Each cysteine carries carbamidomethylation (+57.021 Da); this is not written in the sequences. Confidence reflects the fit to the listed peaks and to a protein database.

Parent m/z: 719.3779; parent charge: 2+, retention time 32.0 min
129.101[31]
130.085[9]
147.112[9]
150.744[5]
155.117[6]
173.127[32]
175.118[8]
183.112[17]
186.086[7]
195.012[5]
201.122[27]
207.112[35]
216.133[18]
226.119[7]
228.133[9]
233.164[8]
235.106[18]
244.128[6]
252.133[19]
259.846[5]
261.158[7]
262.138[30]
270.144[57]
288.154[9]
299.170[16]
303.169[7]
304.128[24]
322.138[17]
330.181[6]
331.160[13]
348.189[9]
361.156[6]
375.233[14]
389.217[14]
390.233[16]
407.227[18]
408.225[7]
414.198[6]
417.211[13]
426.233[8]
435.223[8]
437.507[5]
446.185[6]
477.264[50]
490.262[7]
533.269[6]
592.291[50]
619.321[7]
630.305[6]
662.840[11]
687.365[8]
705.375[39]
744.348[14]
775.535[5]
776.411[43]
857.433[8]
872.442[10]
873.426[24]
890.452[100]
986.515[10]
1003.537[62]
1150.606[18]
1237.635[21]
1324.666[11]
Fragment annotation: 147.112 y1 +K, 262.138 y2 +D, 390.233 y3 +K, 477.264 y4 +S, 592.291 y5 +D, 705.375 y6 +L, 776.411 y7 +A, 890.452 y8 +N, 1003.537 y9 +L, 1150.606 y10 +F, 1237.635 y11 +S, 619.321 y11^2, 1324.666 y12 +S, 662.840 y12^2, 201.122 b2 +LS, 288.154 b3 +S, 435.223 b4 +F, 129.101 y1-H2O, 130.085 y1-NH3, 244.128 y2-H2O, 687.365 y6-H2O, 872.442 y8-H2O, 873.426 y8-NH3, 986.515 y9-NH3, 183.112 b2-H2O, 270.144 b3-H2O, 417.211 b4-H2O, 173.127 a2, 407.227 a4, 186.086 int. NA, 207.112 int. SF-CO, 216.133 int. SK, 228.133 int. LN, 233.164 int. FL-CO, 235.106 int. SF, 261.158 int. FL, 299.170 int. LNA, 304.128 int. SSF-H2O, 322.138 int. SSF, 330.181 int. SFL-H2O, 331.160 int. DSK, 348.189 int. SFL, 414.198 int. NALD, 446.185 int. DSKD
Call: LSSFLNALDSKDK
Probability correct: 0.99
Modified residues: none
Molecular formula: C63H104N16O22
Monoisotopic mass: 1436.7511 Da
Explained intensity: 85%
Protein's organism: Flavobacterium johnsoniae
Observed mass: 1436.741 Da

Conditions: Sample organism: Flavobacterium johnsoniae UW101. The sample: strain: UW101; material: soluble fraction; extract: SDS-PAGE gel bands, trypsin digest. Digested with trypsin. The data come from Orbitrap Fusion Lumos.